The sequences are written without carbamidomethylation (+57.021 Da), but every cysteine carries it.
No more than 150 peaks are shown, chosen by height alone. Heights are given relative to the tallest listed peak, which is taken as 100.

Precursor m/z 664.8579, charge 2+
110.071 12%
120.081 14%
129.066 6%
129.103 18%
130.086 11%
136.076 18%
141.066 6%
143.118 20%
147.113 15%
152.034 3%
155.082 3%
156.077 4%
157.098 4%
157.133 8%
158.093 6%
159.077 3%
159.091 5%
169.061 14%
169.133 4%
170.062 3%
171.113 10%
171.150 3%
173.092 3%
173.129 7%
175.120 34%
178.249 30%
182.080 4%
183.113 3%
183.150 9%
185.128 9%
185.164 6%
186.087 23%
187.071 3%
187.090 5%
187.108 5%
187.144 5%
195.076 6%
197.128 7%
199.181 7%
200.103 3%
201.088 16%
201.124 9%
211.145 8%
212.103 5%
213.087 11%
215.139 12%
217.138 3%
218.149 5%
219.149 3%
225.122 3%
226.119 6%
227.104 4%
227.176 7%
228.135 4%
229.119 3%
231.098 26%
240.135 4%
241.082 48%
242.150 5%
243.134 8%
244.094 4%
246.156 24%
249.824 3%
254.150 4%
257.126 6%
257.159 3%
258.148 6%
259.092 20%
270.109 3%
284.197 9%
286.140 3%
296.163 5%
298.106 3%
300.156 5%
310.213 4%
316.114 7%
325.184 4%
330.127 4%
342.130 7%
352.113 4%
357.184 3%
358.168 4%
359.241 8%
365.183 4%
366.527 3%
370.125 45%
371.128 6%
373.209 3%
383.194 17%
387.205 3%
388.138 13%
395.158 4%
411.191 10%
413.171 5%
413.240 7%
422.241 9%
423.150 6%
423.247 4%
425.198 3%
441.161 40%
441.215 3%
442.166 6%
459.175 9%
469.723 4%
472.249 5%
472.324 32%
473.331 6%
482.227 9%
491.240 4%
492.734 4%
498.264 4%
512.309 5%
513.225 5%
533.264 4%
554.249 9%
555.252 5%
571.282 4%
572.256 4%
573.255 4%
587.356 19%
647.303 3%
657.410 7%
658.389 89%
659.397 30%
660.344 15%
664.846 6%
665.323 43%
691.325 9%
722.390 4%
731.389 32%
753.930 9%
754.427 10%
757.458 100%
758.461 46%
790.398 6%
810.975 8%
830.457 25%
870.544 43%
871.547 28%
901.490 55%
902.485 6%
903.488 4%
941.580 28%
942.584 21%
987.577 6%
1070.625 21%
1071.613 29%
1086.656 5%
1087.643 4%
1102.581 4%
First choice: EEEALVADLLAR (secure, 99%)
Calculated mass: 1327.6983 Da
Backbone bonds with an ion: 10 of 11
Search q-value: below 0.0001
Order taken from the database: none
Assigned peaks:
- VA-CO internal, 143.118
- AL-CO internal, 157.133
- y1-NH3, 158.093
- AD-CO internal, 159.077
- VA internal, 171.113
- EA-CO internal, 173.092
- y1, 175.120
- AL internal, 185.128
- AD internal, 187.071
- LL-CO internal, 199.181
- EA internal, 201.088
- DL-CO internal, 201.124
- LL internal, 227.176
- DL internal, 229.119
- a2, 231.098
- b2-H2O, 241.082
- y2, 246.156
- b2, 259.092
- ALV internal, 284.197
- VAD internal, 286.140
- ADL internal, 300.156
- EEA internal, 330.127
- y3, 359.241
- b3-H2O, 370.125
- b3-H2O M+1, 371.128
- b3, 388.138
- EALV internal, 413.240
- b4-H2O, 441.161
- b4-H2O M+1, 442.166
- b4, 459.175
- y4, 472.324
- y4 M+1, 473.331
- b5-H2O, 554.249
- b5-H2O M+1, 555.252
- b5, 572.256
- y5, 587.356
- y6, 658.389
- y6 M+1, 659.397
- y7, 757.458
- y7 M+1, 758.461
- y8, 870.544
- y8 M+1, 871.547
- y9, 941.580
- y9 M+1, 942.584
- y10, 1070.625
Likely interfering peptide: EEGIAVAWLDAR, 2+, precursor 665.34. Ions: b3 316.114, y5 660.344, y6 731.389, y7 830.457, y8 901.490

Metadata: Sample source (organism): Moorella thermoacetica ATCC 39073. Experimental condition: strain: ATCC 39073. Protease used: trypsin. Spectra were recorded on Orbitrap Fusion Lumos using HCD fragmentation.